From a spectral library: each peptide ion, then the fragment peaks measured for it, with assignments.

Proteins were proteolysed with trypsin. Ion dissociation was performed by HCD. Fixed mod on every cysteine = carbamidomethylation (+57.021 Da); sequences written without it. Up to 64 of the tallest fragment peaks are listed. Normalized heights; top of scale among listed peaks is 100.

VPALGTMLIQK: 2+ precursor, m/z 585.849
• (141.1024, 27)
• (143.1173, 6)
• (147.1123, 15) <y1>
• (161.0743, 41)
• (169.0973, 55)
• (169.1333, 9) <a2>
• (173.1282, 44)
• (175.1192, 34)
• (175.1323, 6)
• (185.1655, 6)
• (186.1232, 18)
• (187.1436, 5)
• (189.0693, 65)
• (193.0968, 41)
• (197.1282, 24) <b2>
• (201.1235, 36)
• (213.0858, 6)
• (221.0917, 19)
• (229.1182, 19)
• (258.1445, 23) <y2-NH3>
• (268.1654, 8) <b3>
• (275.1701, 6) <y2>
• (282.1803, 9)
• (288.1379, 16)
• (312.1538, 6)
• (314.6674, 8)
• (335.1345, 32)
• (353.2566, 6)
• (375.2372, 27)
• (388.2554, 6) <y3>
• (403.2006, 16)
• (444.2455, 34)
• (531.2804, 8)
• (536.3165, 23) <y10^2+>
• (536.8165, 36)
• (538.2990, 49)
• (622.3295, 57)
• (628.3284, 43)
• (651.3835, 35)
• (728.3577, 6)
• (734.4211, 5)
• (735.4150, 83)
• (746.3774, 25)
• (752.4313, 75)
• (790.4488, 38) <y7>
• (834.4844, 19)
• (845.8771, 5)
• (863.4637, 16)
• (864.4606, 17)
• (865.4349, 6)
• (881.4723, 75)
• (882.4771, 100)
• (903.5338, 42) <y8>
• (909.4418, 8)
• (910.4262, 8)
• (948.5280, 9)
• (949.5357, 17)
• (950.5272, 6)
• (968.5341, 6)
• (974.5704, 42) <y9>
• (976.5873, 6)
• (980.5443, 33)
• (981.5426, 41)
• (1071.6215, 9) <y10>
Estimated confidence: 0.99

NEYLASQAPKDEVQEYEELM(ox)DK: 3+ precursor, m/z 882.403
• (147.1124, 5) <y1>
• (187.1439, 6)
• (199.0718, 8)
• (204.1347, 5)
• (216.0974, 47) <a2>
• (226.0822, 30) <b2-H2O>
• (226.1557, 11) <PK internal>
• (244.0923, 89) <b2>
• (249.1600, 8) <YL-CO internal>
• (262.1389, 14) <y2>
• (269.1228, 6) <ASQ-H2O internal>
• (277.1542, 7) <YL internal>
• (287.1357, 8) <ASQ internal>
• (299.1697, 6)
• (317.2182, 10)
• (323.1738, 7)
• (345.1775, 7) <y3-CH4SO>
• (358.2085, 66)
• (362.1378, 8)
• (368.1967, 6)
• (407.1552, 100) <b3>
• (409.1733, 13) <y3>
• (418.2272, 5)
• (460.0711, 6)
• (467.2281, 12)
• (476.7656, 10)
• (496.2499, 12)
• (522.2602, 14) <y4>
• (560.2797, 13)
• (566.2950, 10)
• (569.2921, 12) <PKDEV internal>
• (595.3204, 13)
• (626.3206, 10)
• (651.3051, 7) <y5>
• (697.3528, 8) <PKDEVQ internal>
• (780.3447, 13) <y6>
• (826.3984, 10)
• (850.8758, 8)
• (852.9014, 10) <y14-CH4SO^2+>
• (855.4339, 7)
• (879.4126, 10) <y7-CH4SO>
• (884.9038, 12) <y14^2+>
• (920.9234, 13)
• (943.4075, 31) <y7>
• (952.5218, 55)
• (1008.4510, 9) <y8-CH4SO>
• (1010.4525, 12)
• (1027.9680, 30) <y17^2+>
• (1031.4855, 19) <y18-CH4SO^2+>
• (1054.4481, 10) <y8-H2O>
• (1055.4706, 11)
• (1063.4886, 13) <y18^2+>
• (1063.9865, 37)
• (1072.4526, 8) <y8>
• (1088.5200, 12)
• (1120.5228, 24)
• (1170.0615, 25)
• (1200.5146, 23) <y9>
• (1201.5383, 33) <y20^2+>
• (1202.0629, 13)
• (1202.5566, 34)
• (1495.4036, 8)
• (1694.8215, 12)
• (1704.7649, 10)
Estimated confidence: 0.99

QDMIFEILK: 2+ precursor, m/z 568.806
• (143.1177, 6)
• (147.1129, 40) <y1>
• (181.0612, 14)
• (186.0876, 6)
• (196.0719, 5)
• (198.0873, 14)
• (199.0708, 6)
• (199.1801, 6) <IL-CO internal>
• (201.1234, 7)
• (211.1442, 3)
• (214.0822, 10)
• (215.1384, 5) <EI-CO internal>
• (216.0976, 8) <a2>
• (217.1364, 11) <MI-CO internal>
• (226.0823, 22) <b2-H2O>
• (227.0661, 10) <b2-NH3>
• (227.1763, 4) <IL internal>
• (242.1866, 8) <y2-H2O>
• (243.1340, 5) <EI internal>
• (244.0932, 21) <b2>
• (245.1320, 4) <MI internal>
• (249.1240, 7) <FE-CO internal>
• (260.1970, 47) <y2>
• (261.1596, 9) <IF internal>
• (277.1186, 46) <FE internal>
• (282.1082, 9)
• (285.1560, 5)
• (313.1507, 7)
• (340.0965, 6)
• (357.1225, 18) <b3-H2O>
• (358.1056, 14) <b3-NH3>
• (373.2811, 25) <y3>
• (375.1321, 10) <b3>
• (390.2022, 51) <IFE internal>
• (425.1873, 3)
• (442.2126, 7)
• (443.1972, 13)
• (470.2058, 18) <b4-H2O>
• (471.1919, 16) <b4-NH3>
• (475.2926, 6)
• (484.3132, 5) <y4-H2O>
• (502.3238, 23) <y4>
• (503.2846, 7) <IFEI internal>
• (503.3427, 4)
• (515.2585, 9)
• (521.2394, 13) <MIFE internal>
• (542.3289, 14)
• (559.7999, 29) <prec-H2O^2+>
• (589.2903, 5)
• (617.2784, 12) <b5-H2O>
• (618.2704, 8)
• (649.3925, 100) <y5>
• (678.3250, 6)
• (712.4423, 11)
• (718.3290, 3)
• (746.3174, 53) <b6-H2O>
• (762.4775, 32) <y6>
• (825.5185, 14)
• (859.4001, 21) <b7-H2O>
• (887.4398, 7)
• (888.4553, 15)
• (893.5178, 18) <y7>
• (973.4883, 5)
• (1008.5515, 8) <y8>
Estimated confidence: 0.99